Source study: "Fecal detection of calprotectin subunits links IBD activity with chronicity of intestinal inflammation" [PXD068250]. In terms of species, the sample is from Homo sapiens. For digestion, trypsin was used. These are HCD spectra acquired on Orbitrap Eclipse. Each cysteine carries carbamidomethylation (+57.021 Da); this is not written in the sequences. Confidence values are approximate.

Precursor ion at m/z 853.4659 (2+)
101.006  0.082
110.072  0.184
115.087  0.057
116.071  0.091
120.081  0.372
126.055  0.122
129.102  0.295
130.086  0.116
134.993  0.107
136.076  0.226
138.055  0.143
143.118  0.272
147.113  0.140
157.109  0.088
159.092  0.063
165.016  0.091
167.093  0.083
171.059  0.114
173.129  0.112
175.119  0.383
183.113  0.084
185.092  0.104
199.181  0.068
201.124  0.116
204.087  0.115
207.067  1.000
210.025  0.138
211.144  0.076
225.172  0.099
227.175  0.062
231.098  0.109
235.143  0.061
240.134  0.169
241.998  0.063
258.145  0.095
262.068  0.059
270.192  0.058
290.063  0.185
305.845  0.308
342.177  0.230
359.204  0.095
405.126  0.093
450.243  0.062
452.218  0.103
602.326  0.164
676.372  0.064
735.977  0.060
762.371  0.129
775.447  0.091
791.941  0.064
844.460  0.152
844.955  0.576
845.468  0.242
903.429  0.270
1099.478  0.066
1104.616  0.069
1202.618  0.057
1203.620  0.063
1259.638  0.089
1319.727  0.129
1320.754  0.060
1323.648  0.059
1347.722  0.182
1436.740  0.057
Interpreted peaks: y1 = 175.119, y3 = 359.204, y6 = 602.326, y8 = 844.460, y13 = 1323.648, y14 = 1436.740, b2 = 270.192, b7 = 775.447, b10 = 1104.616, b13 = 1347.722, y1-H2O = 157.109, y3-NH3 = 342.177, a13 = 1319.727, parent-NH3²⁺ = 844.955, immonium Y = 136.076
Leading candidate: RLIYAASSLQ(+0.98)SGVPSR
Probability: 0.85
Runners-up: something else, 0.15
Modified residues: deamidation on Q10; Molecular formula: C74H124N22O24; Calculated mass: 1704.9159 Da; Precursor error: +0.8 ppm; Intensity explained: 27%; Bond coverage: 7 of 15; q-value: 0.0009; Protein's organism: Homo sapiens